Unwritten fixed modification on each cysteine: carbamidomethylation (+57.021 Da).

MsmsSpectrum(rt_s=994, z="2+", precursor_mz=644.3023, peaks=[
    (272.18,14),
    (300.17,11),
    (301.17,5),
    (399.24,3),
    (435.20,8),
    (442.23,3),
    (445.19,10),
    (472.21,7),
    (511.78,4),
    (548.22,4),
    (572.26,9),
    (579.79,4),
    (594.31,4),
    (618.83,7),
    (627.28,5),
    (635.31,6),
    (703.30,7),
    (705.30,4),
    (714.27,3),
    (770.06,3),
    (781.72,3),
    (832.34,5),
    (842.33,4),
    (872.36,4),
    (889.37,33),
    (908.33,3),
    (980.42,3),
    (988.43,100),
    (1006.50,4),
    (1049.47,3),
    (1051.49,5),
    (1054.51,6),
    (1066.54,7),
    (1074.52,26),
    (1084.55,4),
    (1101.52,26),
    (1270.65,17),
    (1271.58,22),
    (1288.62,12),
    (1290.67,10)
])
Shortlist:
1) WLVGEMHCQK: 0.99
Mods: only the fixed ones | Molecular formula: C56H86N16O15S2 | Calculated mass: 1286.5900 Da | Mass error: +0.0 ppm | Protein's organism: Homo sapiens | Residues the ladder does not order: C8-K10
Explained peaks:
mz,ion
272.18,a2
300.17,b2
399.24,b3
435.20,y3
445.19,y7++
572.26,y4
703.30,y5
832.34,y6
889.37,y7
988.43,y8
1101.52,y9

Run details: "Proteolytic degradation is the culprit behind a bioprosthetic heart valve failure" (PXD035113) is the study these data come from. The sample under study is from Homo sapiens. Protease: trypsin. Instrument of acquisition: maXis.